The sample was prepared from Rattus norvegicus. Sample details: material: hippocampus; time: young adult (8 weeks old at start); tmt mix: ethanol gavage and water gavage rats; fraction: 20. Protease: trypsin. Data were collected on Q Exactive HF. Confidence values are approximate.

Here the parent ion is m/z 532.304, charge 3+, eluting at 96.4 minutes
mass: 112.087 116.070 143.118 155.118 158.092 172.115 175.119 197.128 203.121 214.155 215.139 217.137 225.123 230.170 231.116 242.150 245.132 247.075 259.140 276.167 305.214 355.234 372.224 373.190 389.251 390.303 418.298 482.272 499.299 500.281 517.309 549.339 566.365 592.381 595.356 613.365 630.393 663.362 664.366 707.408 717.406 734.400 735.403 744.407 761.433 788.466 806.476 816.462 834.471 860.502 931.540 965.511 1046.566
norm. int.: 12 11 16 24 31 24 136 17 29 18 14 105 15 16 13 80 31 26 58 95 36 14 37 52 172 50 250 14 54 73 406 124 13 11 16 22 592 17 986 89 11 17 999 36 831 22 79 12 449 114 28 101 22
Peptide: (tmtpro)-LMDAVMLQLTR
Est. probability: 0.99
PTMs: a TMTpro tag on the N-terminus
Theoretical neutral mass: 1593.8907 Da
Share of listed intensity explained: 96%
Measured neutral mass: 1593.890 Da
Interpreted peaks: Imm-R-NH3 = 112.09 | y(1)-NH3 = 158.09 | y(1) = 175.12 | internal LT-H2O = 197.13 | internal VM-CO = 203.12 | internal LQ-CO = 214.16 | internal LT = 215.14 | internal ML-CO = 217.14 | internal VM = 231.12 | internal LQ = 242.15 | internal ML = 245.13 | internal MD = 247.08 | y(2)-NH3 = 259.14 | y(2) = 276.17 | intact tag = 305.21 | internal LQL = 355.23 | y(3)-NH3 = 372.22 | internal MLQ = 373.19 | y(3) = 389.25 | a(1) = 390.30 | b(1) = 418.30 | y(4)-H2O = 499.30 | y(4)-NH3 = 500.28 | y(4) = 517.31 | b(2) = 549.34 | y(5)-NH3 = 613.37 | y(5) = 630.39 | b(3) = 664.37 | a(4) = 707.41 | b(4) = 735.40 | y(6)-NH3 = 744.41 | y(6) = 761.43 | a(5) = 806.48 | b(5)-H2O = 816.46 | b(5) = 834.47 | y(7) = 860.50 | y(8) = 931.54 | b(6) = 965.51 | y(9) = 1046.57